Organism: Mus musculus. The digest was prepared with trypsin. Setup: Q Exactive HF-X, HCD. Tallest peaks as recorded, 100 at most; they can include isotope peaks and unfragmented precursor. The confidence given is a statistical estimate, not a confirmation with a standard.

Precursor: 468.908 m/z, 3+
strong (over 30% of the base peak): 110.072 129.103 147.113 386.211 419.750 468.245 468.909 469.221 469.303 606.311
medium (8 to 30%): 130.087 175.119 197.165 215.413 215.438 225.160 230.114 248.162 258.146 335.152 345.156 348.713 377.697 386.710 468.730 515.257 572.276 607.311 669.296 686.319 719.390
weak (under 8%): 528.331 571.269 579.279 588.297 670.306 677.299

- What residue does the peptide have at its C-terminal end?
  The residue is lysine (K).

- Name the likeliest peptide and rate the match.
  RDKDGNITQETK
P(correct): 0.99

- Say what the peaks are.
  y1-H2O = 129.103 | y1-NH3 = 130.087 | y1 = 147.113 | y2 = 248.162 | b6-NH3^2 = 335.152 | precursor^3 = 468.909 | b4 = 515.257 | b5 = 572.276 | b10^2 = 579.279 | y5-H2O = 588.297 | y5 = 606.311 | y5+i = 607.311 | b6-NH3 = 669.296 | b6 = 686.319 | y6 = 719.390

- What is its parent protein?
  Nipped-B-like protein (Nipbl, Q6KCD5), residues 957 to 968.